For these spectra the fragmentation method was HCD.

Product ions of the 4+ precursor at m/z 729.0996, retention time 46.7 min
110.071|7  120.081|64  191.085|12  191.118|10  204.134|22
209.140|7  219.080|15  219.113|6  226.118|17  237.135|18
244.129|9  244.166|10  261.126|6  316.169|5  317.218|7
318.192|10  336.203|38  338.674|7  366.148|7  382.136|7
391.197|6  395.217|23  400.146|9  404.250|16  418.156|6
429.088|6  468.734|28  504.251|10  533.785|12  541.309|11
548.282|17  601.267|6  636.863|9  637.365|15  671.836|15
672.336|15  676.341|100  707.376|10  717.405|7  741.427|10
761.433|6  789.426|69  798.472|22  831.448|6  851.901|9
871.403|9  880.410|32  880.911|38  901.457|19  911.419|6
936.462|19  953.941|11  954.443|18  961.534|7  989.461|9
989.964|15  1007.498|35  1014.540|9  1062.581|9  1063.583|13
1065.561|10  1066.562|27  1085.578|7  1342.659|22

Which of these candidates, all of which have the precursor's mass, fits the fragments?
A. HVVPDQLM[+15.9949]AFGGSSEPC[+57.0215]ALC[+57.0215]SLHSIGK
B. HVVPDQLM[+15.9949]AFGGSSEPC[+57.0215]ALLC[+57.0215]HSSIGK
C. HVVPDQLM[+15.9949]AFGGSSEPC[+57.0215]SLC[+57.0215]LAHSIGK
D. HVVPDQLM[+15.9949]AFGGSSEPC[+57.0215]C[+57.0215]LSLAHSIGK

Answer: A, HVVPDQLM[+15.9949]AFGGSSEPC[+57.0215]ALC[+57.0215]SLHSIGK. Matched ions (b and y): 25 for A, 23 for B, 22 for C and 22 for D.

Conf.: 0.99
Fragment assignments:
  204.134 y2
  317.218 y3
  404.250 y4
  541.309 y5
  741.427 y7
  901.457 y8
  1014.540 y9
  1085.578 y10
  1342.659 y12
  671.836 y12²⁺
  851.901 y16²⁺
  880.410 y17²⁺
  953.941 y18²⁺
  989.461 y19²⁺
  237.135 b2
  336.203 b3
  548.282 b5
  676.341 b6
  338.674 b6²⁺
  789.426 b7
  395.217 b7²⁺
  936.462 b8
  468.734 b8²⁺
  1007.498 b9
  504.251 b9²⁺
  637.365 y6-NH3
  871.403 y17-H2O²⁺
  318.192 b3-H2O
  209.140 a2
  761.433 a7
  191.085 internal-M[+15.9949]A-CO
  191.118 internal-AF-CO
  219.080 internal-M[+15.9949]A
  219.113 internal-AF
  261.126 internal-LM[+15.9949]
  366.148 internal-M[+15.9949]AF
  601.267 internal-PDQLM[+15.9949]
  110.071 Imm-H
  120.081 Imm-F
  672.336 y12²⁺ 13C
  880.911 y17²⁺ 13C
  954.443 y18²⁺ 13C
  989.964 y19²⁺ 13C